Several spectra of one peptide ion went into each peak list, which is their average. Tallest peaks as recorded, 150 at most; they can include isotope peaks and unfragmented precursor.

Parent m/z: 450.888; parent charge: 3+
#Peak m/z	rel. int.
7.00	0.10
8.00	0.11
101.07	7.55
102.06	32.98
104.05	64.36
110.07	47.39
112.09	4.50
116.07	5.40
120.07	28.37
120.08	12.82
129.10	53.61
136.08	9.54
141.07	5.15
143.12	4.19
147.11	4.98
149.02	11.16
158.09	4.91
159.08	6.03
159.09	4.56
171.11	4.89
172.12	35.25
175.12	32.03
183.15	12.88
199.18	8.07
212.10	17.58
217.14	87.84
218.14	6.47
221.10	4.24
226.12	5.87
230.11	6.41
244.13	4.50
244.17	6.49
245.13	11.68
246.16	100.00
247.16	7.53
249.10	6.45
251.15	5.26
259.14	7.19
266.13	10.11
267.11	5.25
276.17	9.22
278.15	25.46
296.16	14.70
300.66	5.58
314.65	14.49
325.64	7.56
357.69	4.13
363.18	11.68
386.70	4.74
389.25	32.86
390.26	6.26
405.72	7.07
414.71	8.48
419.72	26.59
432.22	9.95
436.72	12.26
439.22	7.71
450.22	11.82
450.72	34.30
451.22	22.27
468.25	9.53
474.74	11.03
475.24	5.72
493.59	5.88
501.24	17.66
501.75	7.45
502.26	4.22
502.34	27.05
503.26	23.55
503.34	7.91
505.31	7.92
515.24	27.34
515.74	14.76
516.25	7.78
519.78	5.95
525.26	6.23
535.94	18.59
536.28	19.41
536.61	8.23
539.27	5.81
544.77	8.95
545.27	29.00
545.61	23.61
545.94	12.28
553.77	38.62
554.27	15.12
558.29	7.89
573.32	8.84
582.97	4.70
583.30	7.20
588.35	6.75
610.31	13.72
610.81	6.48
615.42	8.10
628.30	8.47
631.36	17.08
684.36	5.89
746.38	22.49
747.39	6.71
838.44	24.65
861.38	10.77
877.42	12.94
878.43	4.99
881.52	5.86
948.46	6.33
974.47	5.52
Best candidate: MLGTAMDKAADAR
Confidence: very strong
Alternative assignments: none
Modified residues: none | Molecular formula: C54H95N17O19S2 | Theoretical neutral mass: 1349.6432 Da | Intensity explained: 37% | Cleavages seen: 11 of 12 | Organism: Escherichia coli | Order taken from the database: A10-D11
Ion assignments:
m/z 104.05: immonium M
m/z 112.09: immonium R-NH3
m/z 158.09: y1-NH3
m/z 175.12: y1
m/z 212.10: int GTA-H2O
m/z 217.14: a2
m/z 218.14: a2 M+1
m/z 230.11: int GTA
m/z 245.13: b2
m/z 246.16: y2
m/z 247.16: y2 M+1
m/z 432.22: y4
m/z 439.22: y8++
m/z 474.74: y9++
m/z 475.24: y9++ M+1
m/z 503.26: y5
m/z 525.26: y10++
m/z 544.77: y11-H2O++
m/z 553.77: y11++
m/z 554.27: y11++ M+1
m/z 610.31: y12++
m/z 610.81: y12++ M+1
m/z 631.36: y6
m/z 746.38: y7
m/z 747.39: y7 M+1
m/z 877.42: y8
m/z 878.43: y8 M+1
m/z 948.46: y9

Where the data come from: The sample comes from Escherichia coli. Fragmented by HCD.